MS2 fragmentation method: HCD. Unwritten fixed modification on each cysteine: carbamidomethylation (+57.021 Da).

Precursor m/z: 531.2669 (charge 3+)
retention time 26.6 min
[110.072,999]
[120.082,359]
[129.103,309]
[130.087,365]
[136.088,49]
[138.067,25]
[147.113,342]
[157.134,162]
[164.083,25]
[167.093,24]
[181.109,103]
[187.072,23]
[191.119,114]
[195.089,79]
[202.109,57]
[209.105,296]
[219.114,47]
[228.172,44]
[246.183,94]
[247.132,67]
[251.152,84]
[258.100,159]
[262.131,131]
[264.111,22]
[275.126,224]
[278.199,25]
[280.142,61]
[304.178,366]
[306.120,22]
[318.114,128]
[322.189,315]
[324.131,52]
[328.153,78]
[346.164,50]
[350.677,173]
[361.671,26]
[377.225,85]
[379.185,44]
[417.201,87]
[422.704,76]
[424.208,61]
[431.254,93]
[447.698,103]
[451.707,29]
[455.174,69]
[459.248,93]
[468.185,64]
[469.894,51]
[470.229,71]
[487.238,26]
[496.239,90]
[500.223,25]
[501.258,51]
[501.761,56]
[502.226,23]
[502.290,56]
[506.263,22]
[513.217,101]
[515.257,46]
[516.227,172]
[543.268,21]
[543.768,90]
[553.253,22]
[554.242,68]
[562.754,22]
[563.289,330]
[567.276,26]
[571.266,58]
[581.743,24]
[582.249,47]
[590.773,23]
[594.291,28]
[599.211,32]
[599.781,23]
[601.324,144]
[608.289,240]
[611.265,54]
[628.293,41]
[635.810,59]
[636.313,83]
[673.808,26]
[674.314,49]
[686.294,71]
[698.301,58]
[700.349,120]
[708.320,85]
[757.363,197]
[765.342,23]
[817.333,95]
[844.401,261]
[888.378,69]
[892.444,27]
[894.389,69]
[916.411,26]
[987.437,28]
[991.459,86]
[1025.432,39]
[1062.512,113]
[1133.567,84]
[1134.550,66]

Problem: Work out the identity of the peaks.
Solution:
y1	147.113
y2	246.183
y3	377.225
y4	506.263
y5	563.289
y6	700.349
y6++	350.677
y7	757.363
y7++	379.185
y8	844.401
y8++	422.704
y9++	496.239
y10	1062.512
y11++	567.276
y12++	635.810
y12+++	424.208
y13+++	469.894
b3	322.189
b4	459.248
b6	601.324
b9	892.444
b10++	515.257
b11++	543.768
b12++	608.289
b13++	673.808
y1-H2O	129.103
y1-NH3	130.087
y2-H2O	228.172
y9-H2O++	487.238
b3-H2O	304.178
a2	157.134
a4	431.254
internal-GH-CO	167.093
internal-HA-CO	181.109
internal-GE	187.072
internal-AF-CO	191.119
internal-GH	195.089
internal-HA	209.105
internal-AF	219.114
internal-HH-CO	247.132
internal-LH	251.152
internal-HH	275.126
internal-HAA	280.142
internal-HGE-H2O	306.120
internal-GEM	318.114
internal-HGE	324.131
internal-HHA	346.164
internal-HHAA	417.201
internal-HGEM	455.174
imm H	110.072
imm F	120.082
y13+++ 13C	470.229
y12++ 13C	636.313

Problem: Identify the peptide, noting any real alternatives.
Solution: ALHHAAFSGHGEMVK
Conf.: very strong, 99%
Could also be: none